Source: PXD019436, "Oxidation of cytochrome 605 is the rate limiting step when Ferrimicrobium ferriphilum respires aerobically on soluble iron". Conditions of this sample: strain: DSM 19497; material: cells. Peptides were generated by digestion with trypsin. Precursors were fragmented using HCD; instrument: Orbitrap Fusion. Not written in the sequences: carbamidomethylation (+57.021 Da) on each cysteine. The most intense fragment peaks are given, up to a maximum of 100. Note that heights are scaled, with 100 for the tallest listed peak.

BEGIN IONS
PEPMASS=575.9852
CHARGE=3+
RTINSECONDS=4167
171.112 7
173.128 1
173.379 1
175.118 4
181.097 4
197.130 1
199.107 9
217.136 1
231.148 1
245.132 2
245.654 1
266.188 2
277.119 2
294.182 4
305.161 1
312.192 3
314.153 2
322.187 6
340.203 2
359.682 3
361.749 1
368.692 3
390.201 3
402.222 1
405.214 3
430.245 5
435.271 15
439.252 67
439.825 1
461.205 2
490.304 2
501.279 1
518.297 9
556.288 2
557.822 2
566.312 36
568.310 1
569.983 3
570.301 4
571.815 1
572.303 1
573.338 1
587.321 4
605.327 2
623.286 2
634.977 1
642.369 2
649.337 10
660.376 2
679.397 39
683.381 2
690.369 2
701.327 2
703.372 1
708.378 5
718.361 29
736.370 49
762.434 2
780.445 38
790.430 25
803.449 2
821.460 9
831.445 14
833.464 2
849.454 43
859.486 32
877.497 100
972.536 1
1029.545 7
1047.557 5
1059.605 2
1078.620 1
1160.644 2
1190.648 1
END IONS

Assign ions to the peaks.
877.497 (y_7), 439.252 (y_7^2), 736.370 (b_6), 849.454 (b_7), 679.397 (y_5), 780.445 (y_6), 566.312 (y_4), 859.486 (y_7-H2O), 718.361 (b_6-H2O), 790.430 (y_13-H2O^2), 435.271 (y_3), 831.445 (b_7-H2O), 649.337 (b_5), 199.107 (internal PT), 821.460 (a_7), 518.297 (b_4), 171.112 (internal PT-CO), 1029.545 (b_9-H2O), 322.187 (y_2), 430.245 (y_7-H2O^2), 1047.557 (b_9), 708.378 (a_6), 181.097 (internal PT-H2O), 175.118 (y_1), 294.182 (internal IPT-H2O), 405.214 (b_3), 368.692 (b_6^2), 390.201 (internal FEI), 312.192 (internal IPT), 569.983 (precursor-H2O^3), 359.682 (b_6-H2O^2), 762.434 (y_6-H2O), 277.119 (internal FE), 1059.605 (y_9-H2O), 340.203 (y_5^2), 1160.644 (b_10), 490.304 (a_4), 461.205 (internal EIMS), 245.132 (internal IM), 217.136 (internal IM-CO), 571.815 (b_10-H2O^2), 305.161 (y_2-NH3), 1190.648 (y_10-H2O)

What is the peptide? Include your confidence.
KFEIMSIPTLMLFR
ID confidence: almost certain
Other possibilities: none

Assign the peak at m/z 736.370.
The identity of the m/z 736.370 peak is b_6: the first 6 residues (KFEIMS), charge 1+.

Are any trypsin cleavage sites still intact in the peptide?
Total missed: 1 (after K1).

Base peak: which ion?
The peak at m/z 877.497 is assigned to y_7, which represents the last 7 residues (PTLMLFR), charge 1+.